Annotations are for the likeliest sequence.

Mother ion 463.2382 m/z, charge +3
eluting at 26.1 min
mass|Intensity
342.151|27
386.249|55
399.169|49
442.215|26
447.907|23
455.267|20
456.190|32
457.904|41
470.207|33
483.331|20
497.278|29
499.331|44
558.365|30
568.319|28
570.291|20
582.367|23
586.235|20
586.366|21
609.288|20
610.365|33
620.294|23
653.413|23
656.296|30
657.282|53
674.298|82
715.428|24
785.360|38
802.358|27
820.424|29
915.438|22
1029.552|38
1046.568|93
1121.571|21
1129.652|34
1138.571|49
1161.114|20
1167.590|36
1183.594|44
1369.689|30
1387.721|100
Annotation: 1387.721 = precursor+; 1046.568 = b9+; 674.298 = y5+; 386.249 = b3+; 657.282 = y5-NH3+; 399.169 = int FNH; 499.331 = b4+; 1029.552 = b9-NH3+; 470.207 = int AFNH; 456.190 = y3+; 558.365 = a5+; 802.358 = y6+; 342.151 = y2+; 586.366 = b5+; 586.235 = y4-NH3+
Possible sequences:
1) RTKLSQAFNHW (high, 99%)
Mods: none | Formula: C63H94N20O16 | Calculated monoisotopic mass: 1386.7157 Da | Mass error: -16.5 ppm | Cleavages seen: 6 of 10 | Source protein: Geranylgeranyl pyrophosphate synthase (GGPS1, O95749) | Species: Homo sapiens | Neutral mass: 1386.693 Da

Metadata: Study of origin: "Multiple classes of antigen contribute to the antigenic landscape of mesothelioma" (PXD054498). The sample derives from Homo sapiens. Conditions of this sample: material: pleural effusion cells; clinical group: epithelioid malignant pleural mesothelioma; extract: HLA class I peptides (W6/32 immunoprecipitation). Note that the peptides were measured with no protease digestion. Acquisition instrument: Bruker Daltonics timsTOF series.